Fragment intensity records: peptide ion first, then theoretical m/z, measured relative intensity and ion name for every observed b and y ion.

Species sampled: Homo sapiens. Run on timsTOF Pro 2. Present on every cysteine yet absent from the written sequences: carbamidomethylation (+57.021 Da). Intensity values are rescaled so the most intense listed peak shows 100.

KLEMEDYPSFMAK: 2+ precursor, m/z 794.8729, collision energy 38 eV
502.269 : 86 b4
583.291 : 34 y5
680.344 : 34 y6
746.339 : 90 b6
843.407 : 100 y7
958.434 : 97 y8
1087.476 : 38 y9
1240.555 : 69 b10
1347.560 : 90 y11
1442.633 : 34 b12
1460.644 : 38 y12

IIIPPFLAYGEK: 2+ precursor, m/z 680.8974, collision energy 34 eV
227.175 : 39 b2
437.312 : 9 b4
496.240 : 13 y4
567.277 : 39 y5
680.361 : 13 y6
924.483 : 64 y8
1021.535 : 100 y9
1134.619 : 11 y10

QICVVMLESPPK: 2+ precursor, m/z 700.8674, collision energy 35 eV
242.150 : 39 b2
244.166 : 41 y2
341.218 : 83 y3
402.181 : 59 b3
428.250 : 80 y4
501.249 : 28 b4
557.293 : 100 y5
600.317 : 30 b5
670.377 : 24 y6
731.358 : 61 b6
801.417 : 43 y7
900.486 : 51 y8
999.554 : 12 y9
1159.585 : 36 y10

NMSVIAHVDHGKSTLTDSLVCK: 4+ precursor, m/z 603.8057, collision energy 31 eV
246.091 : 100 b2
307.143 : 11 y2
406.212 : 25 y3
519.296 : 40 y4
581.277 : 13 b11^2
606.328 : 27 y5
721.355 : 23 y6
723.375 : 46 y13^2
780.888 : 11 y14^2
822.403 : 38 y7
830.422 : 30 y15^2
898.952 : 33 y16^2
934.470 : 24 y17^2
935.487 : 13 y8
1123.566 : 60 y10

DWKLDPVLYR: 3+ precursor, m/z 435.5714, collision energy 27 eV
302.114 : 21 b2
338.182 : 54 y2
430.208 : 13 b3
438.253 : 12 y7^2
451.266 : 100 y3
543.293 : 81 b4
550.335 : 13 y4
647.388 : 65 y5
658.320 : 13 b5
755.372 : 55 b6
762.414 : 32 y6
854.441 : 11 b7
875.499 : 11 y7

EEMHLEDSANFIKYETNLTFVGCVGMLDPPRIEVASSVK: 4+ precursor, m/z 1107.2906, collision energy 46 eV
527.192 : 11 b4
578.732 : 68 b10^2
591.846 : 71 y11^2
640.276 : 100 b5
769.319 : 39 b6
799.932 : 57 y15^2
957.992 : 13 y18^2
1082.996 : 62 b18^2
1131.585 : 28 y21^2
1133.520 : 70 b19^2
1156.458 : 13 b10
1182.684 : 14 y11
1188.127 : 63 y22^2
1207.054 : 51 b20^2
1295.672 : 14 y24^2
1360.193 : 13 y25^2
1365.115 : 11 b23^2
1416.610 : 23 b12
1441.725 : 24 y26^2
1443.160 : 48 b25^2

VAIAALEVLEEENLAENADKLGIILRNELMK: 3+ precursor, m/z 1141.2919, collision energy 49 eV
284.197 : 67 b3
426.271 : 54 b5
539.355 : 29 b6
668.398 : 37 b7
767.466 : 26 b8
1009.593 : 37 b10
1021.077 : 36 y18^2
1078.099 : 14 y19^2
1138.635 : 13 b11
1142.620 : 61 y20^2
1147.100 : 14 b22^2
1186.698 : 13 y10
1207.141 : 100 y21^2
1271.663 : 34 y22^2
1328.205 : 30 y23^2
1377.739 : 13 y24^2
1442.260 : 66 y25^2
1498.802 : 16 y26^2
1565.842 : 34 b15
1569.839 : 67 y28^2

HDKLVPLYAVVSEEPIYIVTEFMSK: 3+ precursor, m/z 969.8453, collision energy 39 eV
365.185 : 5 y3
381.188 : 10 b3
494.272 : 28 b4
512.254 : 10 y4
519.293 : 46 b9^2
568.827 : 100 b10^2
593.341 : 20 b5
618.361 : 49 b11^2
641.296 : 23 y5
661.877 : 5 b12^2
664.352 : 56 y11^2
726.398 : 15 b13^2
728.873 : 10 y12^2
742.344 : 15 y6
790.920 : 59 b14^2
803.477 : 10 b7
839.446 : 6 b15^2
841.412 : 33 y7
886.445 : 6 y15^2
895.988 : 41 b16^2
966.541 : 12 b8
971.498 : 33 y17^2
977.520 : 14 b17^2
1034.062 : 11 b18^2
1037.578 : 5 b9
1117.560 : 23 y9
1134.120 : 17 b20^2
1136.646 : 6 b10
1158.098 : 12 y20^2
1207.632 : 12 y21^2
1230.644 : 5 y10
1235.715 : 5 b11
1264.174 : 5 y22^2
1327.697 : 22 y11
1337.695 : 18 b23^2
1451.789 : 6 b13
1456.739 : 11 y12
1585.782 : 12 y13
1672.814 : 5 y14

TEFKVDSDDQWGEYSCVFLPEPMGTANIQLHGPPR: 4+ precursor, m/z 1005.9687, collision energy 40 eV
378.166 : 13 b3
426.246 : 37 y4
506.261 : 24 b4
563.305 : 23 y5
583.254 : 47 b10^2
605.329 : 53 b5
704.804 : 10 b12^2
720.356 : 26 b6
744.891 : 57 y14^2
769.326 : 48 b13^2
804.448 : 26 y7
809.412 : 11 y15^2
850.857 : 48 b14^2
857.938 : 100 y16^2
894.373 : 38 b15^2
914.480 : 83 y17^2
917.532 : 10 y8
922.415 : 21 b8
974.389 : 13 b16^2
988.015 : 63 y18^2
1023.923 : 77 b17^2
1037.549 : 21 y19^2
1097.457 : 64 b18^2
1102.612 : 22 y10
1117.564 : 45 y20^2
1153.999 : 21 b19^2
1161.080 : 50 y21^2
1165.501 : 21 b10
1203.659 : 11 y11
1242.612 : 22 y22^2
1260.681 : 25 y12
1267.047 : 24 b21^2
1307.133 : 29 y23^2
1351.580 : 11 b11
1409.604 : 57 b24^2
1488.774 : 21 y14

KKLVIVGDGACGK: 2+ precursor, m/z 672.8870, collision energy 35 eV
204.134 : 47 y2
257.197 : 16 b2
364.165 : 20 y3
370.281 : 21 b3
469.350 : 25 b4
492.223 : 41 y5
582.434 : 70 b5
607.250 : 54 y6
664.272 : 100 y7
681.502 : 23 b6
763.340 : 59 y8
876.424 : 22 y9
975.493 : 8 y10
981.609 : 66 b10
1088.577 : 30 y11
1141.640 : 9 b11
1198.661 : 9 b12
1216.672 : 36 y12

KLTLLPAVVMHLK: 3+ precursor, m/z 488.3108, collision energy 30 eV
343.234 : 68 b3
397.256 : 41 y3
447.765 : 42 y8^2
456.318 : 19 b4
528.296 : 71 y4
569.402 : 39 b5
627.365 : 100 y5
726.433 : 68 y6
737.492 : 42 b7
1007.607 : 56 y9

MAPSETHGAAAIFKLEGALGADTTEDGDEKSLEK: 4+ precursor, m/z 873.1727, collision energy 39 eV
203.085 : 100 b2
453.232 : 52 y8^2
476.271 : 60 y4
477.211 : 10 b10^2
510.746 : 71 y9^2
512.729 : 30 b11^2
617.260 : 41 b6
625.791 : 53 y11^2
676.315 : 25 y12^2
733.409 : 11 y6
754.319 : 35 b7
763.395 : 78 b15^2
797.858 : 38 y15^2
827.917 : 10 b16^2
848.436 : 27 y7
854.400 : 26 y16^2
889.918 : 74 y17^2
891.946 : 40 b18^2
905.457 : 22 y8
918.429 : 24 y18^2
953.415 : 29 b10
982.950 : 21 y19^2
1012.517 : 46 b21^2
1020.484 : 52 y9
1024.452 : 39 b11
1039.492 : 25 y20^2
1120.554 : 55 b23^2
1137.536 : 41 b12
1149.527 : 10 y10
1171.078 : 10 b24^2
1177.074 : 50 y22^2
1284.604 : 31 b13
1351.622 : 11 y12
1368.682 : 23 y27^2
1412.699 : 40 b14
1466.649 : 31 y13
1487.736 : 38 y29^2
1595.773 : 11 y31^2

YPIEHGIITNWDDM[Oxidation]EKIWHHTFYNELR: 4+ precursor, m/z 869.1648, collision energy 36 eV
209.126 : 44 y3^2
417.246 : 25 y3
462.253 : 13 b8^2
503.250 : 11 b4
540.267 : 52 y8^2
608.797 : 36 y9^2
694.352 : 44 y5
758.378 : 100 y11^2
841.420 : 52 y6
923.499 : 11 b8
942.468 : 13 y7
960.465 : 48 y14^2
1017.978 : 54 y15^2
1075.492 : 30 y16^2
1079.527 : 23 y8
1168.531 : 49 y17^2
1198.062 : 13 b19^2
1216.586 : 52 y9
1266.592 : 53 b20^2
1515.749 : 43 y11

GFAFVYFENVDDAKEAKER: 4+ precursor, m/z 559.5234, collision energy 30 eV
276.134 : 32 b3
416.238 : 31 y7^2
473.751 : 43 y8^2
503.294 : 17 y4
531.265 : 69 y9^2
580.799 : 100 y10^2
760.431 : 38 y6
831.468 : 63 y7
857.408 : 82 y14^2
946.495 : 15 y8
1061.522 : 35 y9